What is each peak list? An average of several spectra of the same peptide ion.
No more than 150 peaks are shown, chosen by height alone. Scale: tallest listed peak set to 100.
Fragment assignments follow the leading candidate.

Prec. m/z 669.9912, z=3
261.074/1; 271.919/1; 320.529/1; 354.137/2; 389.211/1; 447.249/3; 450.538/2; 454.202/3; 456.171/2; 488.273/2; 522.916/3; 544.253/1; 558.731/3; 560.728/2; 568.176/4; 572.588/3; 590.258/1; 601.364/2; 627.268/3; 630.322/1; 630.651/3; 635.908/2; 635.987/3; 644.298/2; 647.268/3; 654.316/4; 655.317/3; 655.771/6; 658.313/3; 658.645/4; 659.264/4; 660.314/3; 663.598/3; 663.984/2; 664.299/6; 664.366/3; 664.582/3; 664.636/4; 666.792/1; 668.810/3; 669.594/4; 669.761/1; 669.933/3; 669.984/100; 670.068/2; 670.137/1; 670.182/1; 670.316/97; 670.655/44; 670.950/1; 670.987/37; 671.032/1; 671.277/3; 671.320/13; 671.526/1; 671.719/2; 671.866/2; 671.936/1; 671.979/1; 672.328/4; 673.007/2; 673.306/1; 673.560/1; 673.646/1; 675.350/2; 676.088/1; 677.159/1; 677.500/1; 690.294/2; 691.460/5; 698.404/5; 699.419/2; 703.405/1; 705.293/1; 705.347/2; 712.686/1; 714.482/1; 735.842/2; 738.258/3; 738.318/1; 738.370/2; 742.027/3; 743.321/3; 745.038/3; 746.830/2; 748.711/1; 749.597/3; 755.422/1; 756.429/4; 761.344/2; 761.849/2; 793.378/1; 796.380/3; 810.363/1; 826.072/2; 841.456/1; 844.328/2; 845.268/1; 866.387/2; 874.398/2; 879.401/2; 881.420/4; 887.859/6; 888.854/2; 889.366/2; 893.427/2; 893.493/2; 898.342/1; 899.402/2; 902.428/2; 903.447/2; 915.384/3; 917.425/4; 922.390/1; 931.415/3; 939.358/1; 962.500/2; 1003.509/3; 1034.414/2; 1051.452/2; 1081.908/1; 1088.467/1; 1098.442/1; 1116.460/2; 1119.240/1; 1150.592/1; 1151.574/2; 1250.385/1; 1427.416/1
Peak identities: y4 = 389.211; y5 +V = 488.273; y6 +L = 601.364; y7 +P = 698.404; y8 +G = 755.422; y12 = 1150.592; y14++ +QA = 675.350; b5 = 544.253; b6 +D = 659.264; b9 +QAG = 915.384; b11 +NS = 1116.460; b11++ = 558.731; b12++ +H = 627.268; b13++ +G = 655.771; b16++ +PLV = 810.363; b17++ +Q = 874.398; b19++ +GG = 931.415; y10-NH3 = 962.500; y19-H2O++ = 917.425; b9-NH3 = 898.342; b11-H2O = 1098.442; b13-NH3++ = 647.268; b19-H2O++ = 922.390; a11 = 1088.467; precursor-H2O+++ = 663.984; precursor-NH3+++ = 664.299; precursor+++ = 669.984; precursor-NH3+++ isotope = 664.636; y7 isotope = 699.419
Proposed peptides: {"RDGNTDQAGNSHGPLVQGGK": "99%"}
Theoretical neutral mass: 2006.9518 Da
Explained intensity: 31%
Bond coverage: 12 of 19
Order not fixed by the main ion series: R1-T5, Q7-A8, N10-S11

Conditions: The specimen is from Zea mays. Tandem mass spectra were obtained by CID.